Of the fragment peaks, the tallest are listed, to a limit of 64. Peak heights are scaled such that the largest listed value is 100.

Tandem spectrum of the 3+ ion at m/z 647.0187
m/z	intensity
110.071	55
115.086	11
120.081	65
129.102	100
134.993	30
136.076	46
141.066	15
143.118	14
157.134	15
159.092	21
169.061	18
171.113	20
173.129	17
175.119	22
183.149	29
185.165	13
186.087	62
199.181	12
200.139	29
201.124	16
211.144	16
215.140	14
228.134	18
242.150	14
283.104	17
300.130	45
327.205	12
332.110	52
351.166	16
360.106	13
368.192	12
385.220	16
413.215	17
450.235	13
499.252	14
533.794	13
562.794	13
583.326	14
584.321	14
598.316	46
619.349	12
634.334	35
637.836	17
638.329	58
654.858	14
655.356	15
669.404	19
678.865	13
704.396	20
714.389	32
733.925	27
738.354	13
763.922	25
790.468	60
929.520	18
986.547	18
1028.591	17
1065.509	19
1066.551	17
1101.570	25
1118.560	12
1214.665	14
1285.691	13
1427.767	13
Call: ANNLVAAAIDARIFHELT (confident)
Monoisotopic mass: 1938.0323 Da | Matched intensity: 34% | From protein: C-1-tetrahydrofolate synthase, cytoplasmic (MTHFD1, P11586) | Organism: Homo sapiens
Explained peaks:
* 499.252 = y4+
* 986.547 = y8+
* 1101.570 = y9+
* 1214.665 = y10+
* 1285.691 = y11+
* 678.865 = y12++
* 1427.767 = y13+
* 714.389 = y13++
* 763.922 = y14++
* 186.087 = b2+
* 300.130 = b3+
* 413.215 = b4+
* 583.326 = b6+
* 215.140 = y2-H2O+
* 169.061 = b2-NH3+
* 283.104 = b3-NH3+
* 385.220 = a4+
* 242.150 = int. VAA
* 327.205 = int. NLV
* 110.071 = immonium H
* 120.081 = immonium F

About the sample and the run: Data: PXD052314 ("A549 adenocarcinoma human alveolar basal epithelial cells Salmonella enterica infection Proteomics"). Organisms in this study: Escherichia coli and Homo sapiens. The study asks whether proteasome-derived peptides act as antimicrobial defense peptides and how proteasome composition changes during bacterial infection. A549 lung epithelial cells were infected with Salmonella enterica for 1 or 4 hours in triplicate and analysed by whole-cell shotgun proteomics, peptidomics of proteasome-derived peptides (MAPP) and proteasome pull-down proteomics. Experimental condition: strain: A549; material: cells. These are peptides measured without any protease digest. The mass spectrometer used was Orbitrap Exploris 480, with HCD as the fragmentation method.